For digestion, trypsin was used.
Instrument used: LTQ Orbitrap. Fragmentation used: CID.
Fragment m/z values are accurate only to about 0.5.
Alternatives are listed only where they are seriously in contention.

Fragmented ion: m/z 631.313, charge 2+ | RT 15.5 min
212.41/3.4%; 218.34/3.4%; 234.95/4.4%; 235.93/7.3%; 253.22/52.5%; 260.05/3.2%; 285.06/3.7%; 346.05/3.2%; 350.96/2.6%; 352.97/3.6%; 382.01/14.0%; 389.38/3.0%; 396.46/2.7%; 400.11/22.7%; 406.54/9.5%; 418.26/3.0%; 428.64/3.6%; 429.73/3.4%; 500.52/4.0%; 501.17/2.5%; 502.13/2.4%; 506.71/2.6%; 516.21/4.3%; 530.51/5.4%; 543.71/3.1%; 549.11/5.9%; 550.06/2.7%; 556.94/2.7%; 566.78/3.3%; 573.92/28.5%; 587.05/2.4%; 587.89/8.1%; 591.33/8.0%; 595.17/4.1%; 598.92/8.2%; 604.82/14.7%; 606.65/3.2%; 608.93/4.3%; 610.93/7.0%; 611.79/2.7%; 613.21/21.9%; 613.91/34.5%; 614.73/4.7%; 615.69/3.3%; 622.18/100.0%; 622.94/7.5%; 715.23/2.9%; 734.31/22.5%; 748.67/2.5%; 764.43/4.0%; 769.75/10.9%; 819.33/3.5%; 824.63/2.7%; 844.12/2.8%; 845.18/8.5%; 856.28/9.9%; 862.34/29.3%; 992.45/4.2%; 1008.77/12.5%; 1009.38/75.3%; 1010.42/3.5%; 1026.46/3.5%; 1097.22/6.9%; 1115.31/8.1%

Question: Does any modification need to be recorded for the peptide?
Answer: Modifications to report: none.

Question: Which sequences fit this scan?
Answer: {"DHFQTNITSAK": 0.99}

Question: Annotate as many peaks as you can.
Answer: 234.95 (b2-H2O+) | 253.22 (b2+) | 260.05 (y5++) | 382.01 (b3-H2O+) | 400.11 (b3+) | 501.17 (y5-H2O+) | 573.92 (y10++) | 622.18 (prec-H2O++) | 715.23 (a6+) | 734.31 (y7+) | 856.28 (b7+) | 862.34 (y8+) | 992.45 (y9-NH3+) | 1009.38 (y9+) | 1010.42 (y9+ isotope) | 1026.46 (b9-H2O+) | 1115.31 (b10+)